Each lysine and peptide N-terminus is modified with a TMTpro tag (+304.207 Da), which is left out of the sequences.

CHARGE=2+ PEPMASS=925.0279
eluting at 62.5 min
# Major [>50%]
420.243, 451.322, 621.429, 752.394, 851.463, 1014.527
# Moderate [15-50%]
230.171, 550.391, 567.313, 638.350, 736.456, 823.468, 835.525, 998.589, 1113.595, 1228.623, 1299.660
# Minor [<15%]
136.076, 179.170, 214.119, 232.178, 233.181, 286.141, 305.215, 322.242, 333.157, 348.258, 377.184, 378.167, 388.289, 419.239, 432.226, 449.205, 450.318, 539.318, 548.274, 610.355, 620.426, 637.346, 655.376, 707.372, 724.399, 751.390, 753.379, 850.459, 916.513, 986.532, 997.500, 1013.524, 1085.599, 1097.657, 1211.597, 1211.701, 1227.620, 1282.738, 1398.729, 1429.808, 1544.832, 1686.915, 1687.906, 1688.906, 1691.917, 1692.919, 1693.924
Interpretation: DFANVYVDAVK, 99%
Modifications: only the fixed ones
Precursor mass error: +7.2 ppm
Explained intensity: 85%
Bonds covered: 10 of 10
Measured neutral mass: 1848.041 Da
Fragment ions: Imm-Y 136.076, int NV 214.119, int VDA 286.141, whole tag 305.215, int FAN 333.157, int NVY 377.184, int YVD 378.167, b1 420.243, int FANV 432.226, int YVDA 449.205, y1 451.322, a2 539.318, y2 550.391, b2 567.313, a3 610.355, y3 621.429, b3 638.350, a4 724.399, y4 736.456, b4 752.394, a5 823.468, y5 835.525, b5 851.463, prec-17^2 916.513, a6 986.532, b6-17 997.500, y6 998.589, b6 1014.527, a7 1085.599, y7 1097.657, b7 1113.595, b8-17 1211.597, y8 1211.701, b8 1228.623, y9 1282.738, b9 1299.660, b10 1398.729, y10 1429.808

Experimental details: Species: Mus musculus. The study examines how protein solubility (the insoluble proteome) changes in mouse white adipose tissue with aging. Soluble and insoluble tissue fractions were labeled with 18-plex TMT, pooled into one mix, and analyzed as a series of basic pH reverse phase fractions. Sample details: run type: fraction series; material: white adipose tissue; fraction: basic pH reverse phase fraction 34. Proteins were proteolysed with trypsin. How were the spectra acquired? On Q Exactive HF, using HCD.